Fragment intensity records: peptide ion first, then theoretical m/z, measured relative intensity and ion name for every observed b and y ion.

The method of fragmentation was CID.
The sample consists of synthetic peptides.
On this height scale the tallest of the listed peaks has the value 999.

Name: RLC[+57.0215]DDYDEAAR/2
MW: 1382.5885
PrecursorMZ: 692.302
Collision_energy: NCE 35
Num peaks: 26
246.156 15 y2
270.192 16 b2
317.193 190 y3
412.174 2 b6 2+
420.180 1 y7 2+
430.223 33 b3
446.236 910 y4
469.687 10 b7 2+
534.209 19 b8 2+
545.250 657 b4
557.709 2 y9 2+
561.263 26 y5
569.727 25 b9 2+
605.246 1 b10 2+
614.251 8 y10 2+
660.277 771 b5
724.326 737 y6
823.340 65 b6
839.353 669 y7
938.367 999 b7
954.380 41 y8
1067.410 259 b8
1114.411 47 y9
1138.447 107 b9
1209.484 157 b10
1227.495 103 y10

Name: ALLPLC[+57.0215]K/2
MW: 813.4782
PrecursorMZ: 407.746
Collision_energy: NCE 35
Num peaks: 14
147.113 11 y1
185.128 369 b2
259.144 5 y4 2+
298.213 473 b3
307.143 6 y2
315.686 252 y5 2+
372.228 15 y6 2+
395.265 4 b4
420.228 8 y3
508.349 3 b5
517.280 999 y4
630.364 702 y5
668.380 28 b6
743.448 2 y6

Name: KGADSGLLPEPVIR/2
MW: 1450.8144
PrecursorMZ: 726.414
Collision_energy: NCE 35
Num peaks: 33
257.161 14 b3
288.203 20 y2
315.166 32 b7 2+
372.188 133 b4
387.271 2 y3
412.255 4 y7 2+
420.235 45 b9 2+
459.220 30 b5
484.324 415 y4
484.756 415 b10 2+
497.308 7 y9 2+
516.241 20 b6
540.824 31 y10 2+
598.338 18 y11 2+
613.367 45 y5
629.325 155 b7
633.856 40 y12 2+
639.359 27 b13 2+
662.367 108 y13 2+
710.420 999 y6
742.409 344 b8
823.504 386 y7
839.462 12 b9
936.588 102 y8
968.505 250 b10
993.609 222 y9
1065.557 3 b11
1080.641 427 y10
1164.626 18 b12
1195.668 41 y11
1266.705 31 y12
1277.710 88 b13
1323.727 128 y13

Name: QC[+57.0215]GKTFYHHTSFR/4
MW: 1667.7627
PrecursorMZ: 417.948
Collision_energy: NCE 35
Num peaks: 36
175.119 1 y1
216.447 1 y5 3+
237.610 1 b4 2+
255.637 6 y4 2+
262.133 1 y6 3+
288.134 1 b5 2+
289.096 2 b2
316.488 5 y7 3+
322.187 4 y2
324.167 24 y5 2+
341.489 1 b8 3+
346.118 1 b3
361.668 1 b6 2+
365.510 3 y8 3+
387.175 14 b9 3+
399.193 21 y9 3+
409.219 999 y3
420.857 1 b10 3+
441.891 5 y10 3+
443.200 1 b7 2+
449.868 1 b11 3+
460.898 48 y11 3+
474.213 41 b4
474.228 41 y7 2+
510.267 13 y4
511.729 5 b8 2+
514.242 10 y12 3+
547.762 13 y8 2+
575.261 1 b5
580.259 2 b9 2+
598.286 11 y9 2+
647.326 4 y5
674.299 1 b11 2+
747.833 1 b12 2+
784.385 1 y6
947.448 1 y7

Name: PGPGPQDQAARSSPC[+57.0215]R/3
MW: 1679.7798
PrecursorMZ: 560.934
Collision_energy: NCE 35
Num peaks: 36
175.119 17 y1
252.134 11 b3
260.121 5 y4 2+
303.637 5 y5 2+
309.156 76 b4
335.150 10 y2
381.687 10 y6 2+
406.208 13 b5
417.206 21 y7 2+
432.202 64 y3
452.725 50 y8 2+
516.754 999 y9 2+
519.234 33 y4
534.267 77 b6
538.268 102 b11 2+
574.267 99 y10 2+
581.784 6 b12 2+
606.266 38 y5
625.300 37 b13 2+
638.297 58 y11 2+
649.294 193 b7
673.826 28 b14 2+
686.823 936 y12 2+
715.334 745 y13 2+
753.841 85 b15 2+
762.368 46 y6
763.860 772 y14 2+
777.353 230 b8
792.371 783 y15 2+
833.405 2 y7
848.390 4 b9
904.442 8 y8
919.427 6 b10
1032.500 7 y9
1147.527 1 y10
1249.592 2 b13

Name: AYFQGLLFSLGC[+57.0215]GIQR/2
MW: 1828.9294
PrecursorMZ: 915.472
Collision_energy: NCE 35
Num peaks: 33
303.178 66 y2
382.176 18 b3
416.262 34 y3
445.729 10 y8 2+
473.283 175 y4
510.235 21 b4
519.263 14 y9 2+
567.256 26 b5
575.805 4 y10 2+
632.348 6 y11 2+
633.314 280 y5
660.858 16 y12 2+
680.340 129 b6
690.335 999 y6
724.888 106 y13 2+
793.424 299 b7
798.422 225 y14 2+
803.419 315 y7
890.451 816 y8
940.493 264 b8
1027.525 140 b9
1037.520 849 y9
1140.609 214 b10
1150.604 460 y10
1197.630 149 b11
1263.688 95 y11
1320.709 268 y12
1357.661 135 b12
1414.682 43 b13
1448.768 31 y13
1527.766 147 b14
1595.836 10 y14
1655.825 92 b15

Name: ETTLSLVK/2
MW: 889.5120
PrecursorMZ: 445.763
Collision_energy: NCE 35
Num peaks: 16
147.113 703 y1
223.652 1 y4 2+
231.098 67 b2
246.181 999 y2
280.194 4 y5 2+
330.718 373 y6 2+
332.145 27 b3
359.265 963 y3
381.242 85 y7 2+
446.297 3 y4
532.261 6 b5
559.381 302 y5
645.345 4 b6
660.429 307 y6
744.414 31 b7
761.477 8 y7

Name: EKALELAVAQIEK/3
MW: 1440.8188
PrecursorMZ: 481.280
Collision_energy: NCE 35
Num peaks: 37
147.113 40 y1
195.123 1 y3 2+
221.637 1 b4 2+
258.145 31 b2
259.153 17 y4 2+
276.155 80 y2
286.158 13 b5 2+
294.671 101 y5 2+
329.182 26 b3
342.700 71 b6 2+
344.205 503 y6 2+
378.219 421 b7 2+
379.724 234 y7 2+
389.239 81 y3
427.753 445 b8 2+
436.266 137 y8 2+
442.266 33 b4
463.271 222 b9 2+
517.298 273 y4
527.301 92 b10 2+
557.329 5 y10 2+
571.309 69 b5
583.843 132 b11 2+
588.335 999 y5
592.848 15 y11 2+
648.364 255 b12 2+
656.895 6 y12 2+
684.393 122 b6
687.404 745 y6
755.430 283 b7
758.441 167 y7
854.498 51 b8
871.525 8 y8
925.535 6 b9
1000.567 1 y9
1053.594 7 b10
1166.678 1 b11